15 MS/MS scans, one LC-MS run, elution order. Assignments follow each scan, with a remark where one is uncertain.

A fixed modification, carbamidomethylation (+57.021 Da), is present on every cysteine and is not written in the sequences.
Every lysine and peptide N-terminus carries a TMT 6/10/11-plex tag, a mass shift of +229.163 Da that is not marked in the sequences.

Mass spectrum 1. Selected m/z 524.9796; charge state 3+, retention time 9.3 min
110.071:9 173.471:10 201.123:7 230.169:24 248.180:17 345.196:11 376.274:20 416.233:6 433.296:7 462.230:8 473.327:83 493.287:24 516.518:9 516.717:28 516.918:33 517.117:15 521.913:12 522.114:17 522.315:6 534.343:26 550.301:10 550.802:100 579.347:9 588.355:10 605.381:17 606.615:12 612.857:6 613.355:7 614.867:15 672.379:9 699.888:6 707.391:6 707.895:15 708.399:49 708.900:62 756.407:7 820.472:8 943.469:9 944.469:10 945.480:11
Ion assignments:
| m/z | ion |
|---|---|
| 376.27 | y(1) +K |
| 473.33 | y(2) +P |
| 588.36 | y(3) +D |
| 579.35 | y(6)^2 +PKD |
| 614.87 | y(7)^2 +A |
| 345.20 | b(1) +D |
| 416.23 | b(2) +A |
| 493.29 | b(5)^2 +PKD |
| 550.80 | b(6)^2 +D |
| 230.17 | intact tag |
Top hit: DAPKDDPK
Confidence in the match: low, 60%
Measured neutral mass: 1571.917 Da

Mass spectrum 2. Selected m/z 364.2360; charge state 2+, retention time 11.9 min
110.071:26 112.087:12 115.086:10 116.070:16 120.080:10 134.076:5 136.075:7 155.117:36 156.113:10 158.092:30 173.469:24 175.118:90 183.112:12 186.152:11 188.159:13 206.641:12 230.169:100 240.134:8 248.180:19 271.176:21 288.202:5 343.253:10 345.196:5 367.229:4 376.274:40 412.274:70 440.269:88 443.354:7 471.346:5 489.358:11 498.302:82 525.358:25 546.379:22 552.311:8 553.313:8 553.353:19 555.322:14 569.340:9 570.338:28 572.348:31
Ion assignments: -
Top hit: no confident match
Measured neutral mass: 726.457 Da

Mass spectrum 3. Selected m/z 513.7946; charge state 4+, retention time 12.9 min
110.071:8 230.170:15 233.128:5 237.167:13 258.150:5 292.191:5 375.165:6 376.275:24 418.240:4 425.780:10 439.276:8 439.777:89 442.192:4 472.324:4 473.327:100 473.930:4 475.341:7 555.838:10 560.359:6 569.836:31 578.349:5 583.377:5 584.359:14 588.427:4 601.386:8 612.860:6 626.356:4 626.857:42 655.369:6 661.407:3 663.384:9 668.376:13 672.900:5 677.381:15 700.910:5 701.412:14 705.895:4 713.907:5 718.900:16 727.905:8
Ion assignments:
| m/z | ion |
|---|---|
| 418.24 | y(4) |
| 258.15 | y(5)^2 +P |
| 626.36 | y(10)^2 |
| 700.91 | b(9)^2 |
| 663.38 | b(8)-H2O^2 |
| 110.07 | immonium H |
| 230.17 | intact tag |
Top hit: ITELDKANGHPAATR
Confidence in the match: low, 55%
Measured neutral mass: 2051.149 Da

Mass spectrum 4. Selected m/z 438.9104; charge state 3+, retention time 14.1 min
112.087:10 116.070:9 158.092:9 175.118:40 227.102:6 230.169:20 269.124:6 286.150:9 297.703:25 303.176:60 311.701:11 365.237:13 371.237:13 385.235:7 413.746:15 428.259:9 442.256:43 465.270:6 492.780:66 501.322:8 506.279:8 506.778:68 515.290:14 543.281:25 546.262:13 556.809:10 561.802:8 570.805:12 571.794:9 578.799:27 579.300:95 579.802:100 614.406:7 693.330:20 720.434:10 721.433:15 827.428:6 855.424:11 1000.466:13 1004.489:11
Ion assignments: -
Top hit: unassigned
Measured neutral mass: 1313.709 Da

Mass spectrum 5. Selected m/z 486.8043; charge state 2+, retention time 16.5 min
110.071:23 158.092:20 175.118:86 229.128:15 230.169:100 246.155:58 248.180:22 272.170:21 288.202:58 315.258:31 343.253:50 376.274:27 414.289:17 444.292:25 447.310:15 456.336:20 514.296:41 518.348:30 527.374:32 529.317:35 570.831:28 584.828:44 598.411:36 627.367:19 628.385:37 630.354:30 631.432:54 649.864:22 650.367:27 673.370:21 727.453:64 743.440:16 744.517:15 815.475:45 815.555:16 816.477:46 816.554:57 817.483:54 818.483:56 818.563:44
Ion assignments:
| m/z | ion |
|---|---|
| 175.12 | y(1) +R |
| 246.16 | y(2) +A |
| 630.35 | y(6) |
| 343.25 | b(1) +I |
| 414.29 | b(2) +A |
| 527.37 | b(3) +L |
| 598.41 | b(4) +A |
| 727.45 | b(5) +E |
| 158.09 | y(1)-NH3 |
| 229.13 | y(2)-NH3 |
| 315.26 | a(1) |
| 230.17 | intact tag |
Top hit: IALAEAR
Confidence in the match: high, 85%
Chemical formula: C40[13C]4H78N11[15N]O12
Calculated mass: 971.5967 Da
Precursor error: -2.7 ppm
Intensity explained: 37%
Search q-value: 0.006
Measured neutral mass: 971.594 Da

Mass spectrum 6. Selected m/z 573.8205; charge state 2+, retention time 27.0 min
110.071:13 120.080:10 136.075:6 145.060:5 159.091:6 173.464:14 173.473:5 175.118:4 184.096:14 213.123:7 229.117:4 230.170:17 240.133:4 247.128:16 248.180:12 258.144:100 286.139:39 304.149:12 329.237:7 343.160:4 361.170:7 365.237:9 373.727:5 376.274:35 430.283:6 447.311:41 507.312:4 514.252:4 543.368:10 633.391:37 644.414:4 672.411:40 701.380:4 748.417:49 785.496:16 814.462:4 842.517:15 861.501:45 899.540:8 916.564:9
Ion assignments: -
Top hit: unidentified
Measured neutral mass: 1145.626 Da

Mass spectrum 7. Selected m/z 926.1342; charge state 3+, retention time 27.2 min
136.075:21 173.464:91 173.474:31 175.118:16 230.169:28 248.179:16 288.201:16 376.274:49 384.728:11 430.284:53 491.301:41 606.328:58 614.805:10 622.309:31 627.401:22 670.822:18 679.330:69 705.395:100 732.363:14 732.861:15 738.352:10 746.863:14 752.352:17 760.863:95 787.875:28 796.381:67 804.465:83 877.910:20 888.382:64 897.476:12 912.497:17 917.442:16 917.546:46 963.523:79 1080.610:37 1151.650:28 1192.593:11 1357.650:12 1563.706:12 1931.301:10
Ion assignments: -
Top hit: no reliable match
Measured neutral mass: 2775.381 Da

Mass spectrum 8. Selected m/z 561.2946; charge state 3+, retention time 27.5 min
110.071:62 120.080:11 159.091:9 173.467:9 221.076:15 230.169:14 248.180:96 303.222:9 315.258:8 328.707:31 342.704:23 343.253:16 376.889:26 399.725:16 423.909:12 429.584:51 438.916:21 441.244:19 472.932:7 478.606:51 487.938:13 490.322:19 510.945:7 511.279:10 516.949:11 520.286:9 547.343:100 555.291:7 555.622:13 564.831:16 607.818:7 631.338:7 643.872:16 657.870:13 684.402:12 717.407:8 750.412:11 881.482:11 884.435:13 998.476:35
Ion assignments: -
Top hit: no peptide assigned
Measured neutral mass: 1680.862 Da

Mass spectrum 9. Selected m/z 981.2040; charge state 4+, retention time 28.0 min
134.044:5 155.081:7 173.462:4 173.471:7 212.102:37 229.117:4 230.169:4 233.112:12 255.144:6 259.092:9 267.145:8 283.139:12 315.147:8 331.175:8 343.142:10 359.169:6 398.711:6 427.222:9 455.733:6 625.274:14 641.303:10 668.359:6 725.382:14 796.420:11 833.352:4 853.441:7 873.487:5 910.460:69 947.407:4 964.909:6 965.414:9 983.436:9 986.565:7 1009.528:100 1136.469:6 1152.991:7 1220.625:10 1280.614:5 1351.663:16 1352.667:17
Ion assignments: -
Top hit: unidentified
Measured neutral mass: 3920.787 Da

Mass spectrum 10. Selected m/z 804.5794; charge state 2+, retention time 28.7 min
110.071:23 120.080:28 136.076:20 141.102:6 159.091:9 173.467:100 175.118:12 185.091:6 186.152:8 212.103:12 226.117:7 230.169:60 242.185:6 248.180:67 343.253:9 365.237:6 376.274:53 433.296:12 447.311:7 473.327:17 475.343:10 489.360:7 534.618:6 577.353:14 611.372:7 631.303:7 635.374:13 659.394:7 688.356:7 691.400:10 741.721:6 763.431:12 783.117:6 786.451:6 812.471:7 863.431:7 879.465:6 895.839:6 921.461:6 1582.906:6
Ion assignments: -
Top hit: unassigned
Measured neutral mass: 1607.144 Da

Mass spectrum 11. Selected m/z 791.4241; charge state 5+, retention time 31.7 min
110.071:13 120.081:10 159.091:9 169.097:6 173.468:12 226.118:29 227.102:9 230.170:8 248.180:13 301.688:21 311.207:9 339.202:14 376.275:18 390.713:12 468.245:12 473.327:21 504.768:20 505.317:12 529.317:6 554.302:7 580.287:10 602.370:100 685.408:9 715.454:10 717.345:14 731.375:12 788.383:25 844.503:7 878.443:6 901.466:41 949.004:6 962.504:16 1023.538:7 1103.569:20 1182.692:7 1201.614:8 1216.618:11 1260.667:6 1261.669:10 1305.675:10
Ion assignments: -
Top hit: none found
Measured neutral mass: 3952.084 Da

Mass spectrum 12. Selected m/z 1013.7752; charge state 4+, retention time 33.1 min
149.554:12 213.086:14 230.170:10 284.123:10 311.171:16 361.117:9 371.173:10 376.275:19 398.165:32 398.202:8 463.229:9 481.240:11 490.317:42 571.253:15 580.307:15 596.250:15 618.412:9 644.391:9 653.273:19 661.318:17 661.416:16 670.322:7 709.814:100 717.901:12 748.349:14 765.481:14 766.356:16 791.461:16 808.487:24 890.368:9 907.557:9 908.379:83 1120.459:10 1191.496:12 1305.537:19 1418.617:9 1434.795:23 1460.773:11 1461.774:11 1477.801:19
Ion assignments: -
Top hit: not identified
Measured neutral mass: 4051.072 Da

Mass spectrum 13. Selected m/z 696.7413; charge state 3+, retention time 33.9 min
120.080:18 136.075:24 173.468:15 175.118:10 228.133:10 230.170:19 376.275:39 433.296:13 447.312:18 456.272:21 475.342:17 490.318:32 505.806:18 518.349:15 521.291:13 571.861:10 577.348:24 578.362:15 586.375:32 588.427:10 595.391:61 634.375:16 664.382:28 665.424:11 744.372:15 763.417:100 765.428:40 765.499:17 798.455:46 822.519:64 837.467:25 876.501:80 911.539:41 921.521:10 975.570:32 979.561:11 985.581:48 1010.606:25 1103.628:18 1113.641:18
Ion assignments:
| m/z | ion |
|---|---|
| 175.12 | y(1) +R |
| 595.39 | y(5) |
| 765.50 | y(7) +GL |
| 822.52 | y(8) +G |
| 985.58 | y(9) +Y |
| 1113.64 | y(10) +Q |
| 521.29 | b(2) +YQ |
| 634.38 | b(3) +L |
| 763.42 | b(4) +E |
| 876.50 | b(5) +I |
| 975.57 | b(6) +V |
| 1103.63 | b(7) +Q |
| 578.36 | y(5)-NH3 |
| 228.13 | VQ internal |
| 136.08 | immonium Y |
| 230.17 | intact tag |
Top hit: YQLEIVQYGGLPPLLR
Confidence in the match: very high, 99%
Chemical formula: C96[13C]4H159N22[15N]O25
Calculated mass: 2087.1982 Da
Precursor error: +1.9 ppm
Intensity explained: 51%
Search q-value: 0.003
Measured neutral mass: 2087.202 Da

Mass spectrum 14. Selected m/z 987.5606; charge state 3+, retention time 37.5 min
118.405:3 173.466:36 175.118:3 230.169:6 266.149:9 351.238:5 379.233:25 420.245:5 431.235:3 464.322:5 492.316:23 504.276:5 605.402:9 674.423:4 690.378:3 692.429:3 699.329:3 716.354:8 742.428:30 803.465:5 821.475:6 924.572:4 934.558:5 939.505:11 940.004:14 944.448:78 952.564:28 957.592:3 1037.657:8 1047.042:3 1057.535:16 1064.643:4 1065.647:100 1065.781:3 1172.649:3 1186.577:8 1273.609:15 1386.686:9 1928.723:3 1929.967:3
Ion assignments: -
Top hit: unassigned
Measured neutral mass: 2959.660 Da

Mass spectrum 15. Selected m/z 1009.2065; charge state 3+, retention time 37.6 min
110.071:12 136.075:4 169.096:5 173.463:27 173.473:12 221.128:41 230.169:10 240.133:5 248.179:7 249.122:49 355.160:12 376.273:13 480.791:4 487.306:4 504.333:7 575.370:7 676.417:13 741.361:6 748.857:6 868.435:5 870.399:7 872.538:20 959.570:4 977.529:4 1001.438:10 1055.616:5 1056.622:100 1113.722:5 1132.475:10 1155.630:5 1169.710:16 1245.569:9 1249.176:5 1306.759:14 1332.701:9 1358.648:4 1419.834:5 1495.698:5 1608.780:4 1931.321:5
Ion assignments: -
Top hit: no peptide assigned
Measured neutral mass: 3024.598 Da

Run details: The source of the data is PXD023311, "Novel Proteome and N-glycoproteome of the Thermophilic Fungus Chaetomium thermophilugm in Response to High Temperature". Taxon: Thermochaetoides thermophila. Sample conditions: strain: CGMCC 3.17990; material: mycelium; medium: CCM medium; time: 3 days growth; temperature: 30, 50 and 55 °C mixed in one TMT set; fraction: 7. The digestion used trypsin. Spectra were acquired by HCD fragmentation; the instrument was Q Exactive Plus.